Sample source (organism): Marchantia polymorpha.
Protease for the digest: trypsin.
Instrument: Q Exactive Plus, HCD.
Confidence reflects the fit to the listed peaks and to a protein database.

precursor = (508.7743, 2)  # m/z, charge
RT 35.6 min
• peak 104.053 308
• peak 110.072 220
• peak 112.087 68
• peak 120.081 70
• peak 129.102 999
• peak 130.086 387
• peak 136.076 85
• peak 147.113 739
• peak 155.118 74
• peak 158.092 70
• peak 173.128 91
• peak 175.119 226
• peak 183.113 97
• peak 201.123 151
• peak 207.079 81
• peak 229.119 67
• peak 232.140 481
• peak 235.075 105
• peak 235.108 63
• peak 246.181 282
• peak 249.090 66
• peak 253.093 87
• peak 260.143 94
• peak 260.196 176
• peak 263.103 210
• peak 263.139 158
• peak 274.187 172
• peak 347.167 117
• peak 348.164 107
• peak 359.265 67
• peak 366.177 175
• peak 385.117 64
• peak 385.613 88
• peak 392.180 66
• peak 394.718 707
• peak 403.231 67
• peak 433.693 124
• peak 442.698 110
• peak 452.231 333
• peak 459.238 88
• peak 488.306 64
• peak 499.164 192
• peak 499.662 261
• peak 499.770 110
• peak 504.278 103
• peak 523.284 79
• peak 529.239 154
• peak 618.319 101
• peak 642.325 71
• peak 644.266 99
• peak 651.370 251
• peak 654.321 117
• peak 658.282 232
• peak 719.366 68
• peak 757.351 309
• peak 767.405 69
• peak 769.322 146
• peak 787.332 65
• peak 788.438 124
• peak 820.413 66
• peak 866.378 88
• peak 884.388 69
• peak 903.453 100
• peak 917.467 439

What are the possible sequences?
LDHYEVLK
Probability correct: 99%

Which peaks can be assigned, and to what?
[(110.072, "imm. H"), (129.102, "y1-H2O"), (130.086, "y1-NH3"), (136.076, "imm. Y"), (147.113, "y1"), (201.123, "a2"), (229.119, "b2"), (253.093, "int. DH"), (260.196, "y2"), (348.164, "b3-H2O"), (359.265, "y3"), (366.177, "b3"), (392.180, "int. YEV"), (394.718, "y6++"), (452.231, "y7++"), (488.306, "y4"), (499.770, "p-H2O++"), (529.239, "b4"), (651.370, "y5"), (658.282, "b5"), (757.351, "b6"), (903.453, "y7")]

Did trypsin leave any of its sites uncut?
None were missed.

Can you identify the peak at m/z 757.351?
The ion at m/z 757.351 is b6, corresponding to the first 6 residues (LDHYEV), charge 1+.

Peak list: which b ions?
b2, b3, b4, b5 and b6.

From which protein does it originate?
Large ribosomal subunit protein uL23 N-terminal domain-containing protein (AXG93_773s1900, A0A176WA95), residues 73 to 80.